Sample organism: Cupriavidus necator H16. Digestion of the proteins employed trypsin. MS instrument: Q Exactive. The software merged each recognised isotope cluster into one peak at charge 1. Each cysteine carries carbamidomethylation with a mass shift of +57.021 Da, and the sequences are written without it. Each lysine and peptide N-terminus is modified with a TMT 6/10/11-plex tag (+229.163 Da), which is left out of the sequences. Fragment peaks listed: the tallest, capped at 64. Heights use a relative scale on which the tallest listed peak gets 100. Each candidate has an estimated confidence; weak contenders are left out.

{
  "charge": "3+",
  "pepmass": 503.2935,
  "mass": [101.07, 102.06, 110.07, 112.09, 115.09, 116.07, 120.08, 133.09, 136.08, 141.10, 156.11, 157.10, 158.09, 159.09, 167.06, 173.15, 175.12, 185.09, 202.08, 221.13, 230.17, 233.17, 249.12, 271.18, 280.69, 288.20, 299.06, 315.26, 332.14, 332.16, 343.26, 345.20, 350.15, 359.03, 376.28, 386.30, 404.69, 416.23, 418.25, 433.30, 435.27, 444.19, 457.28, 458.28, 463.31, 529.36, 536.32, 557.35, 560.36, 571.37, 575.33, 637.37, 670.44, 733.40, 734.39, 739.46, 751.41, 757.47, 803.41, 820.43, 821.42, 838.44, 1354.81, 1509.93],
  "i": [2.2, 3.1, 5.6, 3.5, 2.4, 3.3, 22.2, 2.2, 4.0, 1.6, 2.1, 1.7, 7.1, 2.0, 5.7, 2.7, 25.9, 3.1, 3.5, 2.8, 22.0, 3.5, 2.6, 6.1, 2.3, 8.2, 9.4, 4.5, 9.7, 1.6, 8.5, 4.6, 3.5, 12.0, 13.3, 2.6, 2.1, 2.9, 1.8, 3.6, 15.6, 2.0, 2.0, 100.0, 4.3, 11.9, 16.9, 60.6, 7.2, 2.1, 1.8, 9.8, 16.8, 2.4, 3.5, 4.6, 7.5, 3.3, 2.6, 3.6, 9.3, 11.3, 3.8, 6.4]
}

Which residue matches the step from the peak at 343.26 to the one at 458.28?
The step is 115.02; aspartate (D) has residue mass 115.03 and matches it.

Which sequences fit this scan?
1. LDVLSNTTFLR, 99%

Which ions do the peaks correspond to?
112.09	imm(R-NH3)
120.08	imm(F)
158.09	y1-NH3
175.12	y1
202.08	internal SN
221.13	internal TF-CO
230.17	whole tag
249.12	internal TF
271.18	y2-NH3
288.20	y2
315.26	a1
343.26	b1
418.25	y3-NH3
435.27	y3
458.28	b2
529.36	a3
536.32	y4
557.35	b3
637.37	y5
670.44	b4
733.40	y6-H2O
734.39	y6-NH3
739.46	b5-H2O
751.41	y6
757.47	b5
820.43	y7-H2O
821.42	y7-NH3
838.44	y7

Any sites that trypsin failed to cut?
The peptide contains none.